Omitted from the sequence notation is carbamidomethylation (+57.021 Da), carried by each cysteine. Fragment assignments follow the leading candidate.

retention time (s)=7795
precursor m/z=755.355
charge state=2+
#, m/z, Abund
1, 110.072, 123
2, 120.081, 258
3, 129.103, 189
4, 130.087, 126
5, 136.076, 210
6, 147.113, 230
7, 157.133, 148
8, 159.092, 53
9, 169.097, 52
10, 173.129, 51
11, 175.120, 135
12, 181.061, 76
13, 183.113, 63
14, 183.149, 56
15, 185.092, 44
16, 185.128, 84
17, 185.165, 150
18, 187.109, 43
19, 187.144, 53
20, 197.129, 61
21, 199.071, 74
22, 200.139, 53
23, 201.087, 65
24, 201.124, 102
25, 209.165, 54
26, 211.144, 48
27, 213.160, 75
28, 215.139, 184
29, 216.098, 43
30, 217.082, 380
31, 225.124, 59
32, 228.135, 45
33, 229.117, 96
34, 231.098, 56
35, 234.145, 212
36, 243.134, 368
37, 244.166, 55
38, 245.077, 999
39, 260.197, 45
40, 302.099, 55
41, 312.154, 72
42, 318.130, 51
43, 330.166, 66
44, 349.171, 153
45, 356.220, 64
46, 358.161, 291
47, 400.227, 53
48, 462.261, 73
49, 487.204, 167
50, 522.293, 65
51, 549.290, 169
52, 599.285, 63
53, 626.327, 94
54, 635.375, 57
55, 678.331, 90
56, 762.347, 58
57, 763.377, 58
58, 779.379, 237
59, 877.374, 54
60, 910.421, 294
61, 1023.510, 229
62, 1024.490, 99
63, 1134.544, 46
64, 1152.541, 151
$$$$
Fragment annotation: 147.11 (y1), 234.15 (y2), 349.17 (y3), 462.26 (y4), 549.29 (y5), 678.33 (y6), 779.38 (y7), 910.42 (y8), 1023.51 (y9), 1152.54 (y10), 245.08 (b2), 358.16 (b3), 487.20 (b4), 129.10 (y1-18), 130.09 (y1-17), 762.35 (y7-17), 1134.54 (y10-18), 217.08 (a2), 330.17 (a3), 173.13 (int. SL-28), 183.11 (int. SL-18), 201.12 (int. SL), 215.14 (int. EL-28), 225.12 (int. EL-18), 229.12 (int. LD), 231.10 (int. TE), 243.13 (int. EL), 318.13 (int. TES), 356.22 (int. LEL)
Candidate peptides:
1) DELELMTESLDSK [99%]
PTMs: none | Elemental formula: C62H104N14O27S | Theoretical neutral mass: 1508.6916 Da | Source protein: Nucleolar protein 14 (nol-14, Q9N3Q9) | Protein positions: 194-206 | Measured neutral mass: 1508.695 Da | Residues whose order the peaks leave open: D1-E2

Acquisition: The study covers Caenorhabditis elegans and Homo sapiens. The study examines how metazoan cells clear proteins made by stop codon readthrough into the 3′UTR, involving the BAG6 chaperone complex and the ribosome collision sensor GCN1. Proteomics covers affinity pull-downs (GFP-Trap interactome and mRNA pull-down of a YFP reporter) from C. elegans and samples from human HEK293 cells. For digestion, trypsin was used. Fragmentation was carried out by HCD, with Q Exactive HF as the instrument.